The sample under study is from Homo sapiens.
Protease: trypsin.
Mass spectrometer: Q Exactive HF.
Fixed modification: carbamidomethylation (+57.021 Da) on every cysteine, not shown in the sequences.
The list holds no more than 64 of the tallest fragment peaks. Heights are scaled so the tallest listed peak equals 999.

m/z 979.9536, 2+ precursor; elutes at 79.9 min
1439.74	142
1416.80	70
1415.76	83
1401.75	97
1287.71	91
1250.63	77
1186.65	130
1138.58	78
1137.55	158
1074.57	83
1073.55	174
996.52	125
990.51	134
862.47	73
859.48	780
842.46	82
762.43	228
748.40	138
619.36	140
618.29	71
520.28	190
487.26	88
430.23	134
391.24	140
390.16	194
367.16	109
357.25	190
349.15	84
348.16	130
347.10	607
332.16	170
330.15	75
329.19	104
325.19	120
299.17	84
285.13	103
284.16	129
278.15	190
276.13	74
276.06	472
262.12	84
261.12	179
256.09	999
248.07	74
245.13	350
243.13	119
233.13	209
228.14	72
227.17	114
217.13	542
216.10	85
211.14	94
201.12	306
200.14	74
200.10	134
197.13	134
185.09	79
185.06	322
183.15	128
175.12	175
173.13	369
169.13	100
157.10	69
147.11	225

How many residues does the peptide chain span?
A total of 16 residues.

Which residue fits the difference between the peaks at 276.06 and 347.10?
The gap amounts to 71.04; the matching residue is alanine (A) at residue mass 71.04.

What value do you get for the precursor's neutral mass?
Applying (m/z − 1.00728) × 2 yields 1957.893 Da.

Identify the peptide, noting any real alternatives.
DCAFNTLM[Oxidation]ELEVELMK (0.99)

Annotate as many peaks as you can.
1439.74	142 [?]
1416.80	70 [?]
1415.76	83 [?]
1401.75	97 [?]
1287.71	91 [?]
1250.63	77 [y10]
1186.65	130 [?]
1138.58	78 [?]
1137.55	158 [y9]
1074.57	83 [?]
1073.55	174 [y9-CH4SO]
996.52	125 [?]
990.51	134 [y8]
862.47	73 [?]
859.48	780 [?]
842.46	82 [?]
762.43	228 [?]
748.40	138 [y6]
619.36	140 [y5]
618.29	71 [?]
520.28	190 [y4]
487.26	88 [?]
430.23	134 [?]
391.24	140 [y3]
390.16	194 [?]
367.16	109 [?]
357.25	190 [?]
349.15	84 [?]
348.16	130 [?]
347.10	607 [b3]
332.16	170 [?]
330.15	75 [?]
329.19	104 [?]
325.19	120 [?]
299.17	84 [?]
285.13	103 [?]
284.16	129 [?]
278.15	190 [y2]
276.13	74 [?]
276.06	472 [b2]
262.12	84 [?]
261.12	179 [y2-NH3]
256.09	999 [?]
248.07	74 [a2]
245.13	350 [?]
243.13	119 [?]
233.13	209 [?]
228.14	72 [?]
227.17	114 [?]
217.13	542 [?]
216.10	85 [?]
211.14	94 [?]
201.12	306 [?]
200.14	74 [?]
200.10	134 [?]
197.13	134 [?]
185.09	79 [?]
185.06	322 [?]
183.15	128 [?]
175.12	175 [?]
173.13	369 [?]
169.13	100 [?]
157.10	69 [?]
147.11	225 [y1]

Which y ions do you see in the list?
y1, y2, y3, y4, y5, y6, y8, y9 and y10.